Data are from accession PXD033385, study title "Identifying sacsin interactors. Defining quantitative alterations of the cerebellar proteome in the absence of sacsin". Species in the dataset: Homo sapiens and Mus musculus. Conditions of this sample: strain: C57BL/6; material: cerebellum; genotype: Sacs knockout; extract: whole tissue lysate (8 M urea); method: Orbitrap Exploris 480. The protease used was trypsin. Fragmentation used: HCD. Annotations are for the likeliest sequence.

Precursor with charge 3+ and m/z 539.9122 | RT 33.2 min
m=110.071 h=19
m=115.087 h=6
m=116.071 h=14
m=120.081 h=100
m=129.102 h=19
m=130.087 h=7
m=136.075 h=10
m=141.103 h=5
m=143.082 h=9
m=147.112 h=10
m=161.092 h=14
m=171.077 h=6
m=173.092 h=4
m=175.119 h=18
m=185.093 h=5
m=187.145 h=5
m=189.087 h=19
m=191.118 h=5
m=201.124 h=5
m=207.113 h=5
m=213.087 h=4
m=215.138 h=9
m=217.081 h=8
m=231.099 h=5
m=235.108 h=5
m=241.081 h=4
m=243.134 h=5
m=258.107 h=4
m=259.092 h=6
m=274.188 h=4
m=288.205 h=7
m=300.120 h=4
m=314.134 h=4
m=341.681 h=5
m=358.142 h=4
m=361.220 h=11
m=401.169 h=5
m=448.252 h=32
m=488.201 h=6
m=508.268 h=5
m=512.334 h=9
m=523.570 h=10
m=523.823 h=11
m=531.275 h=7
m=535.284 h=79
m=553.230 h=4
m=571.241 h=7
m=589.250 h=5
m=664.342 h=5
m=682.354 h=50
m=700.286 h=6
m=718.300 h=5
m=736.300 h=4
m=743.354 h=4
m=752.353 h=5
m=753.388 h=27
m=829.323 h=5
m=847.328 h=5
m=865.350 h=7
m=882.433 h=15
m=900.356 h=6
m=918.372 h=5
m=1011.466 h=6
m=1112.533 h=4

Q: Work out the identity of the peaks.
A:
y(1) +R	175.119
y(2) +V	274.188
y(3) +S	361.220
y(4) +S	448.252
y(5) +S	535.284
y(6) +F	682.354
y(6)^2	341.681
y(7) +A	753.388
y(8) +E	882.433
y(9) +E	1011.466
y(10) +T	1112.533
b(2) +ST	189.087
b(7)	736.300
b(8) +E	865.350
y(6)-18	664.342
b(2)-18	171.077
b(3)-18	258.107
b(5)-18	488.201
b(6)-18	589.250
b(8)-18	847.328
b(9)-18	918.372
a(2)	161.092
internal FS-28	207.113
internal ET-18	213.087
internal SE	217.081
internal ET	231.099
internal FS	235.108
internal EE-18	241.081
internal EE	259.092
imm. F	120.081

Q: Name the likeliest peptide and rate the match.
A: {"STSETTEEAFSSSVR": "very strong"}

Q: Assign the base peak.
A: It is imm. F at m/z 120.081: the immonium ion of phenylalanine.

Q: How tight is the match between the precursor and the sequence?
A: Calculated m/z 539.9128 implies an error of -1.1 ppm.

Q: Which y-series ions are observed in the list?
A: y1, y2, y3, y4, y5, y6, y7, y8, y9 and y10.